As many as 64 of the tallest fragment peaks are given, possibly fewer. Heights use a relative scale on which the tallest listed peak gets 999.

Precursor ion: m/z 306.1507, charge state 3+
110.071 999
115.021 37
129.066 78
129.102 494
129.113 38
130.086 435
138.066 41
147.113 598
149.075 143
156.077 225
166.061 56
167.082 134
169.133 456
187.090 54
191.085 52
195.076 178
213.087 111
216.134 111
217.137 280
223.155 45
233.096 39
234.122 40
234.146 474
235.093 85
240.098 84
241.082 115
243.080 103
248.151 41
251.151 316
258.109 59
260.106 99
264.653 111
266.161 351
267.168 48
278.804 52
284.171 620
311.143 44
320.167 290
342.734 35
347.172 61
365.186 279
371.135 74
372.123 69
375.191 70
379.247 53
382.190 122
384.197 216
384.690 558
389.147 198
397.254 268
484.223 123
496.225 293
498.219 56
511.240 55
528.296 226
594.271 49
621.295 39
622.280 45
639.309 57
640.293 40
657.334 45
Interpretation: MQEMLHK 98%
Mods: none; Formula: C38H65N11O11S2; Precursor error: -0.4 ppm; Backbone bonds with an ion: 5 of 6; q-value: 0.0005
Fragment annotation: 110.071 is imm H | 284.171 is y2 | 147.113 is y1 | 384.690 is y6-NH3^2+ | 129.102 is y1-H2O | 130.086 is y1-NH3 | 266.161 is y2-H2O | 251.151 is LH internal | 320.167 is y5-H2O^2+ | 397.254 is y3 | 528.296 is y4 | 384.197 is y6-H2O^2+ | 389.147 is b3 | 382.190 is MLH internal | 264.653 is y4^2+ | 243.080 is b2-NH3 | 260.106 is b2 | 240.098 is QE-H2O internal | 371.135 is b3-H2O | 372.123 is b3-NH3 | 258.109 is QE internal | 379.247 is y3-H2O | 657.334 is y5 | 223.155 is LH-CO internal

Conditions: Species in the dataset: Homo sapiens and Mus musculus. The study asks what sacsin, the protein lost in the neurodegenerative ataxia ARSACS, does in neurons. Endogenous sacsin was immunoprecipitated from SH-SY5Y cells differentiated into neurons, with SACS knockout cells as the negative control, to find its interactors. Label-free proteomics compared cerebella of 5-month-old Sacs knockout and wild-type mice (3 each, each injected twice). Digestion protease: trypsin. Tandem mass spectra were obtained by HCD.